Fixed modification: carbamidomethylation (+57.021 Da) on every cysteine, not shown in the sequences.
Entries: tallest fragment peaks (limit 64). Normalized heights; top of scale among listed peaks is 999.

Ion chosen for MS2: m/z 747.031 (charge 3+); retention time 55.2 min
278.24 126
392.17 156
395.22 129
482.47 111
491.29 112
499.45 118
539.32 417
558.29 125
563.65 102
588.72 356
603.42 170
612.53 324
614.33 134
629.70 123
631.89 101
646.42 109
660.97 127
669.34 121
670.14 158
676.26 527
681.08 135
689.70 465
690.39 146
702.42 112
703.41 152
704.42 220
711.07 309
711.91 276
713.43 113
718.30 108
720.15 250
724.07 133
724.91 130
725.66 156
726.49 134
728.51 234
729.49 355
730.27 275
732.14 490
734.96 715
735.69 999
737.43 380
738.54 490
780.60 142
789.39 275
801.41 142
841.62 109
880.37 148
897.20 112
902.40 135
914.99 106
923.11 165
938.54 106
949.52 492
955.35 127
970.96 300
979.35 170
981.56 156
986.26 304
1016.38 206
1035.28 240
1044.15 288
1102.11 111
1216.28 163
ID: LHISPSNMTNQNTNEYLEK[Label:13C(6)] [confident, 99%]
Molecular formula: C88[13C]6H149N27O34S
Monoisotopic mass: 2238.0682 Da
Explained intensity: 26%
Cleavages seen: 10 of 18
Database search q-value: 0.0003
Neutral mass: 2238.071 Da
Peak identities: {"395.22": "y3", "482.47": "b9-H2O(2+)", "491.29": "b9(2+)", "539.32": "b10-H2O(2+)", "558.29": "y4", "603.42": "b11-H2O(2+)", "612.53": "b11(2+)", "629.70": "y10(2+)", "669.34": "b12(2+) or y5-H2O", "711.07": "b13-H2O(2+)", "720.15": "b13(2+)", "801.41": "y6", "841.62": "b15(2+)", "880.37": "b8", "902.40": "y7", "923.11": "b16(2+)", "938.54": "y16(2+)", "979.35": "b17(2+)", "981.56": "b9", "1016.38": "y8", "1044.15": "b18(2+)"}

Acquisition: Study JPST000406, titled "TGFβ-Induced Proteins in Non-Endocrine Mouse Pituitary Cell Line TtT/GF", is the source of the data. Organism: Mus musculus. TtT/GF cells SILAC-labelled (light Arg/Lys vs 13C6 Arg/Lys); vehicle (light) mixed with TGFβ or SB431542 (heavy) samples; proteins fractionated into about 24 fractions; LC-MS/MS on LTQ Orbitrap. Recorded for this sample: strain: TtT/GF; material: cultured cells; silac mix: vehicle (light) and SB431542 TGFβ receptor I inhibitor (heavy); fraction: fraction 8. Peptides were produced with trypsin as the protease. The mass spectrometer used for acquisition was LTQ Orbitrap. Fragment tolerance: 0.5 m/z.